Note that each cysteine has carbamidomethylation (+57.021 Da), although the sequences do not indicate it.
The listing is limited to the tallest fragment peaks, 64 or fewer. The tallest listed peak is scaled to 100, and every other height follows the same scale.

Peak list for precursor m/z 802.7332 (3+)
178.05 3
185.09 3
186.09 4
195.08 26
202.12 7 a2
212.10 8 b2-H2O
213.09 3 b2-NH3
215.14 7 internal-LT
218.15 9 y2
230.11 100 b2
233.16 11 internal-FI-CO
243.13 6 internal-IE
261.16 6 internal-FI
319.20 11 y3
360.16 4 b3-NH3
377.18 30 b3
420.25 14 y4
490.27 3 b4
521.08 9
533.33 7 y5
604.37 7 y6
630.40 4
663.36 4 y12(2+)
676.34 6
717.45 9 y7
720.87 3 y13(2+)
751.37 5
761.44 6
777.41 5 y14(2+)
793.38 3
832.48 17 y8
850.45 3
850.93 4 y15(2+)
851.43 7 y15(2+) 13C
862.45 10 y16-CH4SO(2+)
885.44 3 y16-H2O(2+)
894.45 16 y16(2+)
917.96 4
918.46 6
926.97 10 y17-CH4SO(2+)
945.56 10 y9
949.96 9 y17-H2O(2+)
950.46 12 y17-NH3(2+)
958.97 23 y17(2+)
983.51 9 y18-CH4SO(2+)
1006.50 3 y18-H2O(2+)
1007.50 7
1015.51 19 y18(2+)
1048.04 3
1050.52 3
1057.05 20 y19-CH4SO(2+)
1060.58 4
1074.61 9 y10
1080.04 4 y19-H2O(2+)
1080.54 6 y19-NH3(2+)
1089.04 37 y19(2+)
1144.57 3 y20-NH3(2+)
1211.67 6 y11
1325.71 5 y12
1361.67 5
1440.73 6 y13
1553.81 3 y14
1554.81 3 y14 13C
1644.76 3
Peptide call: TQFIESM(ox)LDNHEIDLALTTAK
Probability correct: 0.99
PTMs: oxidation on M7
Formula: C104H168N26O37S
Theoretical neutral mass: 2405.1784 Da
Precursor error: -0.3 ppm
Bonds covered: 18 of 20
Protein match: Transcriptional regulator LrhA (lrhA, A0A6L9JNX2)
Position in protein: 137-157
Order taken from the database: T1-Q2, A20-K21

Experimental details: Organism(s): Photorhabdus laumondii. Protein digestion was performed with trypsin. Measured on Q Exactive.